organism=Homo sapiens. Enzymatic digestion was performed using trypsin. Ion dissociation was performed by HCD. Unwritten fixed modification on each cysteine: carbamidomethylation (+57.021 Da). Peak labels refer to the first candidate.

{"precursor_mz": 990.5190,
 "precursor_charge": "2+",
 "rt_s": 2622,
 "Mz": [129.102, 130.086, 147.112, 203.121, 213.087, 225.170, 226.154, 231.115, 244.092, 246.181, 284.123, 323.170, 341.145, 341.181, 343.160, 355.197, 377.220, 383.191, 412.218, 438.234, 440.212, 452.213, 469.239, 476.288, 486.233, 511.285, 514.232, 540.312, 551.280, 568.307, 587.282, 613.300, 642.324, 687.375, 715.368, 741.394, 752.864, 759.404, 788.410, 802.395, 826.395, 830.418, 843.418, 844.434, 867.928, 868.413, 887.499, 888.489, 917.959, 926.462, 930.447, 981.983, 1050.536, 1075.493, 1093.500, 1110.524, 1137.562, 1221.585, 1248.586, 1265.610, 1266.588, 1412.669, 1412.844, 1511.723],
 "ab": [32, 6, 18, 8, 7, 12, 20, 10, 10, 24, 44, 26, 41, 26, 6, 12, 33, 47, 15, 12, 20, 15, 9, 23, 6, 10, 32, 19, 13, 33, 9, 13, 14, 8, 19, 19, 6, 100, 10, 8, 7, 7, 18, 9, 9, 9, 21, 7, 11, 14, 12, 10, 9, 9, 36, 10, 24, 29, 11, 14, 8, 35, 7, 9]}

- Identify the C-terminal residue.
  K, that is, lysine.

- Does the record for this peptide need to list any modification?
  No, none.

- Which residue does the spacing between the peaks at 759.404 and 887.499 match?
  Taking the difference yields 128.095, in agreement with lysine (K), residue mass 128.095.

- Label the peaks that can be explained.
  147.112 is y1; 246.181 is y2; 377.220 is y3; 476.288 is y4; 759.404 is y7; 887.499 is y8; 926.462 is y16++; 226.154 is b2; 341.181 is b3; 469.239 is b4; 568.307 is b5; 867.928 is b15++; 129.102 is y1-H2O; 130.086 is y1-NH3; 741.394 is y7-H2O; 917.959 is y16-NH3++; 323.170 is b3-H2O; 452.213 is b4-NH3; 551.280 is b5-NH3; 540.312 is a5; 203.121 is internal-VM-CO; 213.087 is internal-PD; 231.115 is internal-VM; 244.092 is internal-DQ; 284.123 is internal-PGE; 341.145 is internal-PDQ; 343.160 is internal-DQV; 383.191 is internal-PGEV; 412.218 is internal-KPGE; 440.212 is internal-PDQV; 514.232 is internal-PGEVM; 587.282 is internal-PDQVF; 613.300 is internal-PGEVMV

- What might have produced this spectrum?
  KPDQVFQSYKPGEVMVK (99%)

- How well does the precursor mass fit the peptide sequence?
  Theory gives m/z 990.5166; the error is then +2.4 ppm.

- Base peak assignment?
  The ion observed at m/z 759.404 is y7. It represents the last 7 residues (PGEVMVK), charge 1+.

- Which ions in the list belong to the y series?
  y1, y2, y3, y4, y7, y8 and y16.